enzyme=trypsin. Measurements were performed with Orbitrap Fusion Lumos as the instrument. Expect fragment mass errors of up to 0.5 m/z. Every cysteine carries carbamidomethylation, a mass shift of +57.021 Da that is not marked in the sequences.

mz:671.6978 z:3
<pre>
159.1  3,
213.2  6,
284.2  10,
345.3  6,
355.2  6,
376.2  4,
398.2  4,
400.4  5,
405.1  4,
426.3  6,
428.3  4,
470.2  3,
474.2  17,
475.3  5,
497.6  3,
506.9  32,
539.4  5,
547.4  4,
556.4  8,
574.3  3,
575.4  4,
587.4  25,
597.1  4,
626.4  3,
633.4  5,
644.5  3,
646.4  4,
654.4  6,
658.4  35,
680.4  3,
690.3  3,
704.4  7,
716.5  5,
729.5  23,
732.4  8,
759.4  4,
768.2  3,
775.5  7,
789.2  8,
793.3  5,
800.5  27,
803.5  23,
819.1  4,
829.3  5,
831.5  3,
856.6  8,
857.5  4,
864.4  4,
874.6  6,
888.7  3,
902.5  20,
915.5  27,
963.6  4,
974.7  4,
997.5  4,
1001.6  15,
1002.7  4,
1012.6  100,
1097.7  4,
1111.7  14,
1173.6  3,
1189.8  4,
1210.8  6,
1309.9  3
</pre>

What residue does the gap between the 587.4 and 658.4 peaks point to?
Measured gap 71.0 versus residue mass 71.0: a match to alanine (A).

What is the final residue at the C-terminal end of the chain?
Residue: arginine (R).

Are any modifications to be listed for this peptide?
No modification to report.

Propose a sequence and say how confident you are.
GLAWFEVVVPDAAALEAVR
Certainty: 99%

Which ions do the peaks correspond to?
1012.6 (y10), 658.4 (y6), 506.9 (y10++), 915.5 (y9), 800.5 (y8), 587.4 (y5), 803.5 (b7), 729.5 (y7), 902.5 (b8), 474.2 (y4), 1001.6 (b9), 1111.7 (y11), 556.4 (y11++), 775.5 (a7), 704.4 (b6), 345.3 (y3), 1210.8 (y12), 475.3 (y4 isotope), 428.3 (b4), 1002.7 (b9 isotope), 575.4 (b5), 1309.9 (y13), 159.1 (imm W)

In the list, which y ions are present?
y3, y4, y5, y6, y7, y8, y9, y10, y11, y12 and y13.

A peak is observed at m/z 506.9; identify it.
The peak at m/z 506.9 is assigned to y10++, which represents the last 10 residues (PDAAALEAVR), charge 2+.